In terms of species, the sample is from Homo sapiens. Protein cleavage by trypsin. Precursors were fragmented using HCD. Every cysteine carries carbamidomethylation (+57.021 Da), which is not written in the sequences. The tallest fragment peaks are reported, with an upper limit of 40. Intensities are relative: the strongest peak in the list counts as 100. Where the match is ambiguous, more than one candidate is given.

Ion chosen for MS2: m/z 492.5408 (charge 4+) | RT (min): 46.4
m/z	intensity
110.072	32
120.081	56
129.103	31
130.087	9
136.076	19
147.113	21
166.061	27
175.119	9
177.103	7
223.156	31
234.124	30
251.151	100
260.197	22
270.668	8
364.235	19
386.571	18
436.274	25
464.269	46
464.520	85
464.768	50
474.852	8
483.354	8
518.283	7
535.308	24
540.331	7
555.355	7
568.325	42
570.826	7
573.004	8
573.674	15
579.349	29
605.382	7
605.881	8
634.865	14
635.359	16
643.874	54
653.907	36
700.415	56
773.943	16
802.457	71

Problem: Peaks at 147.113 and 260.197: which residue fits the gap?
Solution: They sit 113.084 apart, and that matches leucine or isoleucine (L/I) (residue mass 113.084).

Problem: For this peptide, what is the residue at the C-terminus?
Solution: Residue: lysine (K).

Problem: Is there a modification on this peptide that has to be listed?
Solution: No, nothing to report.

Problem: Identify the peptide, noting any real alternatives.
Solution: LHLGFIEIREKLEELK (prob. 99%)

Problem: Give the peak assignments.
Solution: 110.072 -> immonium H; 120.081 -> immonium F; 129.103 -> y1-H2O; 130.087 -> y1-NH3; 147.113 -> y1; 223.156 -> a2; 251.151 -> b2; 260.197 -> y2; 364.235 -> b3; 386.571 -> y9 3+; 464.269 -> y15 4+; 464.520 -> y15 4+ iso1; 464.768 -> y15 4+ iso2; 518.283 -> y4; 535.308 -> y13 3+; 540.331 -> a5; 568.325 -> b5; 573.004 -> y14 3+; 579.349 -> y9 2+; 634.865 -> y10-H2O 2+; 635.359 -> y10-NH3 2+; 643.874 -> y10 2+; 700.415 -> y11 2+; 773.943 -> y12 2+; 802.457 -> y13 2+